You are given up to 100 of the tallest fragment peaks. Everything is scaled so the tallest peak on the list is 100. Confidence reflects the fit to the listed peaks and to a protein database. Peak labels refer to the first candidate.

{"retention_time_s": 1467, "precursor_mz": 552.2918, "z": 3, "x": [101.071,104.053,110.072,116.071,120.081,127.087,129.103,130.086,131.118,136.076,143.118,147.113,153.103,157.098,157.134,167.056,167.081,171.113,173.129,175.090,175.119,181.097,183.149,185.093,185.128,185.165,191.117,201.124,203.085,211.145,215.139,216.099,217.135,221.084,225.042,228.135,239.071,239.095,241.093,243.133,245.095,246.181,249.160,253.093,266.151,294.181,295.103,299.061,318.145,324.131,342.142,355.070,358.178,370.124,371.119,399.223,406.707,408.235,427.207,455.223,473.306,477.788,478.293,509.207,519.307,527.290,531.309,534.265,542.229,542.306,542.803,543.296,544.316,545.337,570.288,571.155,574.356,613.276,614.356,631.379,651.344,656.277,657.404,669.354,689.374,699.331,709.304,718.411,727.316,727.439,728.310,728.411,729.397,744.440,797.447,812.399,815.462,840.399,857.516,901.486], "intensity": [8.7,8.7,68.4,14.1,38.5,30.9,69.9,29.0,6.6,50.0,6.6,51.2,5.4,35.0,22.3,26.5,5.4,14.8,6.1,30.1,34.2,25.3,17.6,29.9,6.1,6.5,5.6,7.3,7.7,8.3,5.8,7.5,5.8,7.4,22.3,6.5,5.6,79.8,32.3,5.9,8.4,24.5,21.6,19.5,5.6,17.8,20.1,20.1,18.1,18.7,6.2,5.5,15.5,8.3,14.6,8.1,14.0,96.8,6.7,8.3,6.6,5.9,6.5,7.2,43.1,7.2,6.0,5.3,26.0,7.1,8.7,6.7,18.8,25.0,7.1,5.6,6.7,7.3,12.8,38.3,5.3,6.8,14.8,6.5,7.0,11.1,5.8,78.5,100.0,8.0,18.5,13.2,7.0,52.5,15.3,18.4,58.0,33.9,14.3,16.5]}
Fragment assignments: 110.07 [imm. H] | 120.08 [imm. F] | 129.10 [y1-H2O] | 130.09 [y1-NH3] | 147.11 [y1] | 191.12 [a2] | 216.10 [internal GTG] | 228.14 [internal GGL] | 246.18 [y2] | 324.13 [internal AHD] | 408.24 [y9^2+] | 427.21 [b4] | 473.31 [y5] | 574.36 [y6] | 613.28 [b6] | 614.36 [y7-NH3] | 631.38 [y7] | 709.30 [b8-H2O] | 718.41 [y8] | 727.32 [b8] | 797.45 [y9-H2O] | 815.46 [y9] | 840.40 [b9]
Putative peptide: AFAHDAGGLPSGTGGLVK
Estimated confidence: confident
Molecular formula: C73H115N21O23 | Theoretical neutral mass: 1653.8475 Da | Precursor mass error: +3.7 ppm | Intensity explained: 40% | Bonds covered: 10 of 17 | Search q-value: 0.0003 | Protein's organism: Homo sapiens | Neutral mass: 1653.854 Da

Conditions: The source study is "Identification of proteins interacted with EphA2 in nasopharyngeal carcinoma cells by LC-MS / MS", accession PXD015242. Species sampled: Homo sapiens. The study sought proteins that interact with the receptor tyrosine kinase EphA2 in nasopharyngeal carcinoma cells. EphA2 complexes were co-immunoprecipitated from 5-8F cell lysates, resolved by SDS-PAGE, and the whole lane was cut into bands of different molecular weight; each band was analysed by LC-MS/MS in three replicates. The sample: strain: 5-8F nasopharyngeal carcinoma cell line; material: cell lysate; health: nasopharyngeal carcinoma; extract: anti-EphA2 co-immunoprecipitate, SDS-PAGE in-gel tryptic digest. The proteins had been digested by trypsin. For these measurements the instrument was Q Exactive and fragmentation was done by HCD.